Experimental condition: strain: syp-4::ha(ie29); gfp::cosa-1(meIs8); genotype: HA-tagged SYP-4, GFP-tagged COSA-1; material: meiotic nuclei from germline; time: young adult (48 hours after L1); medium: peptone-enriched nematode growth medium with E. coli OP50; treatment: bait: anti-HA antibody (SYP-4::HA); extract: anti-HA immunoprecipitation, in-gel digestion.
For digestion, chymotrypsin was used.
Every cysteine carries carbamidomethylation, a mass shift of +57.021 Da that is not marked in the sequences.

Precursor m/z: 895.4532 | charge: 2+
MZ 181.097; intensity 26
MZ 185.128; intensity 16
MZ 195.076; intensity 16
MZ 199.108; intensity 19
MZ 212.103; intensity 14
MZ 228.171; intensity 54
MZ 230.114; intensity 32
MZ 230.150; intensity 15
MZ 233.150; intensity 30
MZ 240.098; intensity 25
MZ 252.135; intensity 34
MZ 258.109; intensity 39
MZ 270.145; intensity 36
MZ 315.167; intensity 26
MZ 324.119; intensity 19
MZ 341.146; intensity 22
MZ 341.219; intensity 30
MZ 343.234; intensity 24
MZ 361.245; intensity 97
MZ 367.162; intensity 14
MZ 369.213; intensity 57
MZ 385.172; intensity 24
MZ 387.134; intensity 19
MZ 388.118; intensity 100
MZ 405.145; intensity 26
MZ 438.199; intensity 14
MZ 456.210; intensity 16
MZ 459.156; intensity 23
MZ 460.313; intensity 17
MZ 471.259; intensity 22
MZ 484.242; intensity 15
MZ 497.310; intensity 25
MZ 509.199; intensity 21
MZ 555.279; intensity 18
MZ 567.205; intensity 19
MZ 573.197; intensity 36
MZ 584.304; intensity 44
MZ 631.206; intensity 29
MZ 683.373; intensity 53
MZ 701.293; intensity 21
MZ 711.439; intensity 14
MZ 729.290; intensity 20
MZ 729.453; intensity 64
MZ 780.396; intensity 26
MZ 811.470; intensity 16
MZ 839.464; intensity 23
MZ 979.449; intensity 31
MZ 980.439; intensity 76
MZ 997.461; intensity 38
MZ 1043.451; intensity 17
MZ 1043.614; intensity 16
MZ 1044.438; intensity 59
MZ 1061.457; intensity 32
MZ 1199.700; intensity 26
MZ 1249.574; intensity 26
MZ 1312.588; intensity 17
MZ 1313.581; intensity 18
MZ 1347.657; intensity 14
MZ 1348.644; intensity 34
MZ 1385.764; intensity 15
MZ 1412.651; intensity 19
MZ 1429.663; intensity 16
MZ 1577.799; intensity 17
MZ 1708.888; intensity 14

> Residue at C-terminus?
L/I = leucine or isoleucine.

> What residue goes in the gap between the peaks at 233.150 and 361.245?
Difference 128.095, in line with lysine (K) (residue mass 128.095).

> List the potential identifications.
QEM[+15.9949]ADGVKADPTAVKTL - 99%

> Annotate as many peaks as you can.
181.097: internal PT-H2O
199.108: internal PT
228.171: internal VK
230.114: a2
230.150: internal KT
233.150: y2
240.098: b2-H2O
252.135: internal PTA-H2O
258.109: b2
270.145: internal PTA
315.167: internal KAD
341.146: b3-CH4SO
343.234: y3-H2O
361.245: y3
369.213: internal PTAV
385.172: internal ADPT
387.134: b3-H2O
388.118: b3-NH3
405.145: b3
438.199: b8++
459.156: b4-NH3
460.313: y4
497.310: internal PTAVK
573.197: b5-H2O
631.206: b6-NH3
711.439: y7-H2O
729.290: b7-H2O
729.453: y7
997.461: b10-CH4SO
1043.451: b10-H2O
1043.614: y10
1044.438: b10-NH3
1061.457: b10
1199.700: y12
1312.588: b13-H2O
1313.581: b13-NH3
1385.764: y14
1429.663: b14

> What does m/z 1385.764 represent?
The peak at m/z 1385.764 is the ion y14, which here means the last 14 residues (ADGVKADPTAVKTL), charge 1+.

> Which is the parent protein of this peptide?
SCP2 domain-containing protein (dhs-28, Q21481), residues 326 to 342.

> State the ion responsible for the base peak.
The identity of the m/z 388.118 peak is b3-NH3: the first 3 residues (QEM), charge 1+ after loss of ammonia.

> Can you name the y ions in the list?
y2, y3, y4, y7, y10, y12 and y14.